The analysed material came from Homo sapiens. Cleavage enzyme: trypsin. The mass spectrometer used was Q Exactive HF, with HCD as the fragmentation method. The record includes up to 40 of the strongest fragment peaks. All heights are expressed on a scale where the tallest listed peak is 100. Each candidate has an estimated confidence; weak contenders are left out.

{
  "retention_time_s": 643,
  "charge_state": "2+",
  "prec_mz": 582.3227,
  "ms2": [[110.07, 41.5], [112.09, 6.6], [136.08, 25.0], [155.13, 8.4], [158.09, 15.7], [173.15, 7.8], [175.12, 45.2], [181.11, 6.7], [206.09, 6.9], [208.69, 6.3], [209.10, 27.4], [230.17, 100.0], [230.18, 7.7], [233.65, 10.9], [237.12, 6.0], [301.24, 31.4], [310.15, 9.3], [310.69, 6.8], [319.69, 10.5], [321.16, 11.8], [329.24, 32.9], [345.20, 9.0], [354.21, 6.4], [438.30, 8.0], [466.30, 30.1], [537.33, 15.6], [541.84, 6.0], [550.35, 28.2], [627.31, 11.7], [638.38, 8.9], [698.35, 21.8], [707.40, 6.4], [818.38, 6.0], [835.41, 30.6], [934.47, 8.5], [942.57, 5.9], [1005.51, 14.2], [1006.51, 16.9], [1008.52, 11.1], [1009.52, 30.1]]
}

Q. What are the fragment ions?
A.
y1 +R 175.12
y5 627.31
y6 +A 698.35
y7 +H 835.41
b1 +(+229.16)-V 329.24
b2 +H 466.30
b3 +A 537.33
b4 +T 638.38
b4++ 319.69
y1-NH3 158.09
y2-NH3 321.16
y7-NH3 818.38
b4-H2O++ 310.69
b5-H2O 707.40
b5-H2O++ 354.21
a1 301.24
a2 438.30
internal HA-CO 181.11
internal HA 209.10
internal HAT 310.15
imm. H 110.07
imm. R-NH3 112.09
imm. Y 136.08
tag ion 230.17

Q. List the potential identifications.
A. (+229.16)-VHATSTYR (prob. 99%)

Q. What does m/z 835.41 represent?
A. The ion observed at m/z 835.41 is y7. It represents the last 7 residues (HATSTYR), charge 1+.

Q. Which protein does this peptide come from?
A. Polyadenylate-binding protein-interacting protein 1 (PAIP1, Q9H074), residues 380 to 387.

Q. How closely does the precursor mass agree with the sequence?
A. Calc. m/z 582.3222, error +0.9 ppm.

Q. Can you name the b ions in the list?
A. b1, b2, b3 and b4.